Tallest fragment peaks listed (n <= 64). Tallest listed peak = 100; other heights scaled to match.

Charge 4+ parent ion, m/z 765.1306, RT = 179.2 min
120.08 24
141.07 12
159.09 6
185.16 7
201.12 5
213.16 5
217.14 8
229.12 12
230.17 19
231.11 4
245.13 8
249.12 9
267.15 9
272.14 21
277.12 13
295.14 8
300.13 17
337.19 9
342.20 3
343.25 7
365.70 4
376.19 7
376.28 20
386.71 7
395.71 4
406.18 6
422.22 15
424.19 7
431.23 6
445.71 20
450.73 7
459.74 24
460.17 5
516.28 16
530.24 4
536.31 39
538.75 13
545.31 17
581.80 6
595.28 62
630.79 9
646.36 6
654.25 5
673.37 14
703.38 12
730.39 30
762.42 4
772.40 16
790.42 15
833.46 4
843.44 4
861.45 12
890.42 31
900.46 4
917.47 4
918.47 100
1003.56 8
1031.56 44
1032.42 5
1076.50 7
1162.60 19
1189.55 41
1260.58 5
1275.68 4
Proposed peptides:
* [TMT6plex]-ISDTGSAGLMLVEFFAP[Oxidation]WC[Carbamidomethyl]GHC[Carbamidomethyl]K[TMT6plex] (90%)
* [TMT6plex]-ISDTGSAGLMLVEFFAPW[Oxidation]C[Carbamidomethyl]GHC[Carbamidomethyl]K[TMT6plex] (5%)
Same sequence; the site is what is uncertain.
Mass error: -1.0 ppm; Matched intensity: 88%; Backbone bonds with an ion: 18 of 22; From protein: Protein disulfide-isomerase A3 (PDIA3, P30101); Species: Homo sapiens; Order not fixed by the main ion series: S2-D3, V12-F15
Explained peaks (first sequence):
918.47 b8
595.28 y7^2+
1031.56 b9
1189.55 y7
536.31 y2
890.42 y5
730.39 y4
120.08 immonium F
272.14 internal P[Oxidation]W-CO
445.71 y5^2+
376.28 y1
1162.60 b10
230.17 whole tag
300.13 internal P[Oxidation]W
545.31 b3
772.40 b6-H2O
790.42 b6
673.37 y3
277.12 internal EF
538.75 y6^2+
229.12 internal VE
861.45 b7
703.38 b5
630.79 y8^2+
267.15 internal FF-CO
249.12 internal EF-CO
337.19 y3^2+
295.14 internal FF
217.14 internal LM-CO
1003.56 a9
245.13 internal LM
343.25 b1
185.16 internal LV-CO
376.19 internal VEF
1076.50 y6
424.19 internal EFF
406.18 internal EFF-H2O
159.09 immonium W
646.36 b4
460.17 internal P[Oxidation]WC[Carbamidomethyl]
213.16 internal LV
1260.58 y8
654.25 internal P[Oxidation]WC[Carbamidomethyl]GH
201.12 internal VE-CO
530.24 y6-NH3^2+
843.44 b7-H2O
900.46 b8-H2O
762.42 a6
365.70 y4^2+
833.46 a7
1275.68 b11
342.20 internal LVE

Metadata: The sample was taken from Homo sapiens. Protease for the digest: trypsin. The fragmentation method was HCD, and the measurements were made on Q Exactive.